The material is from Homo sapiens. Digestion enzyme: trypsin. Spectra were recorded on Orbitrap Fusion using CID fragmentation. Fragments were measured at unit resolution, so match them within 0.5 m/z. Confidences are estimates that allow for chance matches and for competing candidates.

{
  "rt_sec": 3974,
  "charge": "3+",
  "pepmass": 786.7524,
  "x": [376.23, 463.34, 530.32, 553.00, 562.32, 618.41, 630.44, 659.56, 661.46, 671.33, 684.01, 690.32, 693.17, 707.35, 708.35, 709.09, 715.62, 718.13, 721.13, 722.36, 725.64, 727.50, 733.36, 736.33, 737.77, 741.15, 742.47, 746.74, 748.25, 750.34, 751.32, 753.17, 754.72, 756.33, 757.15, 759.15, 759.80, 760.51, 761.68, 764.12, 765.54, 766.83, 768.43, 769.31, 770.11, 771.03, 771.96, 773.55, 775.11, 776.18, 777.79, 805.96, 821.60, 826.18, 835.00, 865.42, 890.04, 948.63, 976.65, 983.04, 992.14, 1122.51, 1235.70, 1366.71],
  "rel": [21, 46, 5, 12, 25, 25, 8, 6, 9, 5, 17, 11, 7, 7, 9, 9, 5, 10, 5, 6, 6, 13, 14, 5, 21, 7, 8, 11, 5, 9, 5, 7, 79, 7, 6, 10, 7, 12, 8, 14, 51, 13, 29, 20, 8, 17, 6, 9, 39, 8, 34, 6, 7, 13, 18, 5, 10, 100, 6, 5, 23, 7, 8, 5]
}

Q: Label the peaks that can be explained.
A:
- 376.23: y1
- 463.34: y2
- 690.32: y4
- 865.42: b6
- 1122.51: b8
- 1235.70: b9
- 618.41: b9(2+)
- 1366.71: b10
- 684.01: b10(2+)
- 727.50: b11(2+)
- 948.63: b15(2+)
- 992.14: b16(2+)
- 890.04: b14-18(2+)
- 983.04: b16-18(2+)
- 750.34: a5
- 760.51: y5-17 or b5-18

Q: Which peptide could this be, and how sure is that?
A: (+229.16)-WSSTSSSK(+42.01)IMSQSQVSK(+229.16) - secure, 99%

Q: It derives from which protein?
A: Double-strand break repair protein MRE11 (MRE11, P49959), residues 666 to 682.

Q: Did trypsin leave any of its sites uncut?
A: None were missed.

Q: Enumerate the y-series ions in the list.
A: y1, y2 and y4.